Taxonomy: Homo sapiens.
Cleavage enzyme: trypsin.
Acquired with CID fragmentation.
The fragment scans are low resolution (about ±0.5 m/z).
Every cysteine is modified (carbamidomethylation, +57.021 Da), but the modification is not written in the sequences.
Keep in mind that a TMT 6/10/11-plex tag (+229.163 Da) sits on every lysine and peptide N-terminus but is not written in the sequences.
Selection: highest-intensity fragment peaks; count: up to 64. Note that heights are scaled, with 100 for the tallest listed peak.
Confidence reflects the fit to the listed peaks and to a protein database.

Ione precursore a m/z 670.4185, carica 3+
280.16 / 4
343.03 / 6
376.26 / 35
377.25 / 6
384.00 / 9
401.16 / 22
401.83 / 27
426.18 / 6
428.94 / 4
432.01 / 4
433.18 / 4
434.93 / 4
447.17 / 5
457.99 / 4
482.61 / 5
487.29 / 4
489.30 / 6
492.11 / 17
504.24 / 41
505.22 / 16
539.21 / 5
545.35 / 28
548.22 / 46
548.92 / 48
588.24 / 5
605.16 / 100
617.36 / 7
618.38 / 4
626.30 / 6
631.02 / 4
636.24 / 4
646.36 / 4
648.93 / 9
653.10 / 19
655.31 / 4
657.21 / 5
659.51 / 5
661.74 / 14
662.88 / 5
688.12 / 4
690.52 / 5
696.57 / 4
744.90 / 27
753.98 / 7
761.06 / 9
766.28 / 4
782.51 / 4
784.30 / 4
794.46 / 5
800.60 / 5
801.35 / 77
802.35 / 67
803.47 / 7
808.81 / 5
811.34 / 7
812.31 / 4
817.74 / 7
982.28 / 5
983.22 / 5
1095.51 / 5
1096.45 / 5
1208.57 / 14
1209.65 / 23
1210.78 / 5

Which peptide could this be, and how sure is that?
{"IPQVVTDLLPSLQK": "99%"}

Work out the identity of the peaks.
b9^2 = 605.16, y5 = 801.35, b8^2 = 548.22, y2 = 504.24, y1 = 376.26, b12-H2O^2 or b12-NH3^2 = 744.90, y5^2 = 401.16, b10^2 = 653.10, b7^2 = 492.11, y2 13C = 505.22, b9 = 1208.57, b5^2 = 384.00, y3 = 617.36, y1 13C = 377.25, b1 = 343.03, b8 = 1095.51, b5 = 766.28

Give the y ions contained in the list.
y1, y2, y3 and y5.

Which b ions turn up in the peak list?
b1, b5, b7, b8, b9 and b10.